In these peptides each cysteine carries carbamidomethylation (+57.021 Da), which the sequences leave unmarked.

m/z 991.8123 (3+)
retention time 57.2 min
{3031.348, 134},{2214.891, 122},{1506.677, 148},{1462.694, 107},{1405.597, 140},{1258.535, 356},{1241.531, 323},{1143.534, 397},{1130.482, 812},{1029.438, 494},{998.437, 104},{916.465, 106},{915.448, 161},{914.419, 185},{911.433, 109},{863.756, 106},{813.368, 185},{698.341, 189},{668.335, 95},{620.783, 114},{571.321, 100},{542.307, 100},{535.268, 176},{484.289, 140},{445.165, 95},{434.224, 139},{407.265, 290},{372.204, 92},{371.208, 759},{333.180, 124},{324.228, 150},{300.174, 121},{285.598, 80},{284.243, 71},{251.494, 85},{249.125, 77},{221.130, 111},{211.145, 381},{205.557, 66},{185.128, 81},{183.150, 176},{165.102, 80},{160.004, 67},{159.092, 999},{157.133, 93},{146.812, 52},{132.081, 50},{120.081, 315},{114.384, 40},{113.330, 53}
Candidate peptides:
1. ALWLSDNQSQPLLTFQTDTDYTTGEK with an M+1 precursor - highly likely, 90%
Mods: none
Molecular formula: C131H198N32O47
Calculated monoisotopic mass: 2971.4087 Da
Share of listed intensity explained: 79%
Bonds covered: 16 of 25
Taxon: Homo sapiens
Neutral mass: 2972.415 Da (M+1 peak)
Peak annotations:
ion	m/z
imm W	159.092
y(10)	1130.482
b(3)	371.208
y(9)	1029.438
b(10)	1143.534
int(PL)	211.145
y(11)	1258.535
y(11)-NH3	1241.531
imm F	120.081
y(6)	698.341
y(7)	813.368
y(8)	914.419
int(PL-CO)	183.150
y(5)	535.268
y(16)^2+	915.448
int(PLL)	324.228
y(13)	1506.677
b(4)	484.289
y(12)	1405.597
y(4)	434.224
y(3)	333.180
int(TF-CO)	221.130
b(8)-NH3	911.433
b(5)	571.321
int(SDNQ)	445.165
b(6)-H2O	668.335
a(2)	157.133
b(2)	185.128
int(TF)	249.125

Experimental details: The sample was taken from Homo sapiens. Protease: trypsin. Frag. method: HCD.